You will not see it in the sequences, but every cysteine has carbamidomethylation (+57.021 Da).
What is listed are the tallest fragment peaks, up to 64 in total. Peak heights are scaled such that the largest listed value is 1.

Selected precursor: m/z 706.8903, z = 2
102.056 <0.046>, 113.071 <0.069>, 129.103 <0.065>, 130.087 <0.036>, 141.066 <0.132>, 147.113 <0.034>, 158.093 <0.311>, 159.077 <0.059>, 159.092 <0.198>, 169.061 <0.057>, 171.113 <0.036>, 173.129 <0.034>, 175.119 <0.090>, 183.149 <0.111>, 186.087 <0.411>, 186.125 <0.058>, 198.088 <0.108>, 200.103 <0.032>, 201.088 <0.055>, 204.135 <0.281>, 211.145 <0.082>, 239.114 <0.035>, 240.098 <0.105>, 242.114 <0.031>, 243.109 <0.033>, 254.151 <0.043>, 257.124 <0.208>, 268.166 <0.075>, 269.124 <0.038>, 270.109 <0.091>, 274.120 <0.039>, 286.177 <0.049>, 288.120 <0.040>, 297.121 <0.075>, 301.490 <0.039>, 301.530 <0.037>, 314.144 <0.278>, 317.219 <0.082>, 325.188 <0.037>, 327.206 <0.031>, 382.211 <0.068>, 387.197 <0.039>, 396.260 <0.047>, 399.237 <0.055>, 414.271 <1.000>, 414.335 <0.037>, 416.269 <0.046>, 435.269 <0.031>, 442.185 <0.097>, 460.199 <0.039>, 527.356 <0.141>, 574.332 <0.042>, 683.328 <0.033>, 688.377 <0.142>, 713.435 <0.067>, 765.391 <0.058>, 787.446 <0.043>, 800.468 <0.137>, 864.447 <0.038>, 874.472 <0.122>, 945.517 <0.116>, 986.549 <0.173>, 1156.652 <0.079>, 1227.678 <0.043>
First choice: NAAGIWSWLPLGK
Chance of being right: 99%
PTMs: none
Elemental formula: C68H101N17O16
Theoretical neutral mass: 1411.7612 Da
Matched intensity: 69%
Bonds covered: 11 of 12
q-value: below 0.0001
Protein match: Proline--tRNA ligase (proS, A0ABY6IFW4)
Residues whose order the peaks leave open: N1-A2
Ions assigned:
102.056 <0.046> unknown, 113.071 <0.069> unknown, 129.103 <0.065> y1-H2O, 130.087 <0.036> y1-NH3, 141.066 <0.132> unknown, 147.113 <0.034> y1, 158.093 <0.311> a2, 159.077 <0.059> unknown, 159.092 <0.198> imm. W, 169.061 <0.057> b2-NH3, 171.113 <0.036> internal GI, 173.129 <0.034> unknown, 175.119 <0.090> unknown, 183.149 <0.111> internal LP-CO, 186.087 <0.411> b2, 186.125 <0.058> y2-H2O, 198.088 <0.108> unknown, 200.103 <0.032> internal AAG, 201.088 <0.055> unknown, 204.135 <0.281> y2, 211.145 <0.082> internal LP, 239.114 <0.035> b3-H2O, 240.098 <0.105> b3-NH3, 242.114 <0.031> unknown, 243.109 <0.033> unknown, 254.151 <0.043> unknown, 257.124 <0.208> b3, 268.166 <0.075> internal PLG, 269.124 <0.038> unknown, 270.109 <0.091> unknown, 274.120 <0.039> internal WS, 286.177 <0.049> unknown, 288.120 <0.040> unknown, 297.121 <0.075> b4-NH3, 301.490 <0.039> unknown, 301.530 <0.037> unknown, 314.144 <0.278> b4, 317.219 <0.082> y3, 325.188 <0.037> unknown, 327.206 <0.031> unknown, 382.211 <0.068> unknown, 387.197 <0.039> unknown, 396.260 <0.047> y4-H2O, 399.237 <0.055> unknown, 414.271 <1.000> y4, 414.335 <0.037> unknown, 416.269 <0.046> unknown, 435.269 <0.031> unknown, 442.185 <0.097> internal WSW-H2O, 460.199 <0.039> internal WSW, 527.356 <0.141> y5, 574.332 <0.042> unknown, 683.328 <0.033> unknown, 688.377 <0.142> unknown, 713.435 <0.067> y6, 765.391 <0.058> unknown, 787.446 <0.043> unknown, 800.468 <0.137> y7, 864.447 <0.038> unknown, 874.472 <0.122> unknown, 945.517 <0.116> unknown, 986.549 <0.173> y8, 1156.652 <0.079> y10, 1227.678 <0.043> unknown

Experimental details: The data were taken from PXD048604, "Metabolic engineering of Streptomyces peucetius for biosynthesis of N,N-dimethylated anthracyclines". Source organism: Streptomyces peucetius subsp. caesius. The sample was digested using trypsin. Mass spectrometer: Q Exactive HF. Fragmentation method: HCD.